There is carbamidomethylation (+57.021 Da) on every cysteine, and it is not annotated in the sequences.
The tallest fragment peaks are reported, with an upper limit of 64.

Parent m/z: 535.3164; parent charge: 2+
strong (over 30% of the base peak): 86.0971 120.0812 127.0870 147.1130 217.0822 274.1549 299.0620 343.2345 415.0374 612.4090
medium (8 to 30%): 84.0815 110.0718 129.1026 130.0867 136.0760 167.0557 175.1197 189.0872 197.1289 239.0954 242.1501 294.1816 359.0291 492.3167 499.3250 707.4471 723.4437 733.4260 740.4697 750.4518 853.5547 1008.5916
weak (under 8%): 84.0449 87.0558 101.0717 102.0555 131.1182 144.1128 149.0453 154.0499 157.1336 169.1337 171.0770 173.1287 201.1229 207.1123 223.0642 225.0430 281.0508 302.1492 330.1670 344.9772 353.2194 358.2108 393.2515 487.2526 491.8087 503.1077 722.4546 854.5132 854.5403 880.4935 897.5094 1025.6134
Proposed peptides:
  SEIQLGVPVK (confident, 99%)
Calculated monoisotopic mass: 1068.6179 Da; Error: +0.3 ppm; Matched intensity: 44%; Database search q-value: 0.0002; Species: Enterobacter cloacae; Measured neutral mass: 1068.618 Da; Residues whose order the peaks leave open: S1-E2, G6-V7, P8-V9
Peaks accounted for: 84.04 [Imm-E-18], 84.08 [Imm-K-17], 86.10 [Imm-L/I], 101.07 [Imm-Q], 102.06 [Imm-E], 129.10 [y1-18], 130.09 [y1-17], 147.11 [y1], 189.09 [a2], 217.08 [b2], 330.17 [b3], 343.23 [y3], 353.22 [internal-GVPV], 499.33 [y5], 612.41 [y6], 723.44 [y7-17], 740.47 [y7], 853.55 [y8]

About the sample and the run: The sample was taken from Enterobacter cloacae. The sample: strain: ATCC 23355; material: cell lysate; extract: streptavidin enrichment of click-labelled proteins. Proteins were proteolysed with trypsin. Acquisition instrument: Q Exactive Plus. Fragment peaks have been charge-reduced to 1+ wherever their charge could be determined.